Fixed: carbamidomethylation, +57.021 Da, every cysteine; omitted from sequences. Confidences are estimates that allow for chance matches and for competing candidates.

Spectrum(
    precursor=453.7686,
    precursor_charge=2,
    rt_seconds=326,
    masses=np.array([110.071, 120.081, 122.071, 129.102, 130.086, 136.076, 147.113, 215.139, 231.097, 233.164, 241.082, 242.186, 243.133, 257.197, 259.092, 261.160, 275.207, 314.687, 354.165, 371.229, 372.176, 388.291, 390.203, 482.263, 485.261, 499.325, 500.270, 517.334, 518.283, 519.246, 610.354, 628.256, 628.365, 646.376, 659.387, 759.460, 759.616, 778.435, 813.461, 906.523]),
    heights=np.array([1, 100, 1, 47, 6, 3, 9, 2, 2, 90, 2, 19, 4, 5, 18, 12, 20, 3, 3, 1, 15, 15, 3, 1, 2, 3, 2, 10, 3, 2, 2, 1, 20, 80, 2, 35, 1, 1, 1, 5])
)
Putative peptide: FIEELKK - 0.35; or FLEELKK - 0.30; or FLEEIKK - 0.30
These differ only by I and L, which have the same mass.
Neutral mass: 905.523 Da
Interpreted peaks for the leading candidate:
120.08: imm(F)
129.10: y(1)-H2O+
130.09: y(1)-NH3+
147.11: y(1)+
215.14: int. IE-CO
231.10: int. EE-CO
233.16: a(2)+
241.08: int. EE-H2O
242.19: int. LK
243.13: int. IE
257.20: y(2)-H2O+
259.09: int. EE
261.16: b(2)+
275.21: y(2)+
314.69: y(5)-H2O++
354.17: int. IEE-H2O
371.23: y(6)-H2O++
372.18: int. IEE
388.29: y(3)+
390.20: b(3)+
485.26: int. IEEL
499.33: y(4)-H2O+
500.27: int. EELK
517.33: y(4)+
519.25: b(4)+
628.37: y(5)-H2O+
646.38: y(5)+
759.46: y(6)+
906.52: precursor+

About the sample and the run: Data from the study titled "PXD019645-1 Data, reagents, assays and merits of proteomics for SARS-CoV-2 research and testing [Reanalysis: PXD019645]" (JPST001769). Proteins were proteolysed with trypsin. The instrument in this experiment was Orbitrap Fusion Lumos.